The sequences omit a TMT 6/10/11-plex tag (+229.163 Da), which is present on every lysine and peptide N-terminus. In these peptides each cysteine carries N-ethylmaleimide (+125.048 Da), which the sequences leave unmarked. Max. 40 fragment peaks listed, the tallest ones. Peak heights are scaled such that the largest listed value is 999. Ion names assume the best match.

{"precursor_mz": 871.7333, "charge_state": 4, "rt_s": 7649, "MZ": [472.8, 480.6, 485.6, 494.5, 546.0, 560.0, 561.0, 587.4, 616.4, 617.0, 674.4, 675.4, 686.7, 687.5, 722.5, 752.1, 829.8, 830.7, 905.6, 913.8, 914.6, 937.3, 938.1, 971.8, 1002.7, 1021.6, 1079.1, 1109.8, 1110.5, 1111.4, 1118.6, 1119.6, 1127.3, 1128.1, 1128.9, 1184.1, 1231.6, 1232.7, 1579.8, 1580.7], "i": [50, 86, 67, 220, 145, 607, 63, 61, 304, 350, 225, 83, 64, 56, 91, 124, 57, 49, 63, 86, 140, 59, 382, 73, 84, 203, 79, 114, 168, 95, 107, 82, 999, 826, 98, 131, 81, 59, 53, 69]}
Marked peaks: 1127.3 [y(17)++], 560.0 [b(6)++], 616.4 [b(7)++], 674.4 [y(4)], 494.5 [b(5)++], 1184.1 [y(18)++], 752.1 [y(17)+++], 1118.6 [b(6)], 722.5 [b(9)++], 913.8 [y(13)++], 1002.7 [y(7)], 675.4 [y(4) 13C], 1119.6 [b(6) 13C], 1231.6 [b(7)], 971.8 [y(14)++], 686.7 [y(10)++], 587.4 [b(1)], 829.8 [b(11)++]
Putative IDs:
* KPTTTMIPDVDCLLWAIGRDPNSK: 0.90
Theoretical neutral mass: 3482.8874 Da
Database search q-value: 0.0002
Taxon: Mus musculus
Neutral mass: 3482.904 Da
Order not shown by the fragments: P2-T5, P8-D9, C12-L14, W15-I17, G18-D20, P21-K24

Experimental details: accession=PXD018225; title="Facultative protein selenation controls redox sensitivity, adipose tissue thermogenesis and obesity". The sample under study is from Mus musculus. The protease used was trypsin. Fragmentation by CID; spectra measured on LTQ Orbitrap Velos. Low-resolution MS/MS; allow 0.5 m/z on fragment masses.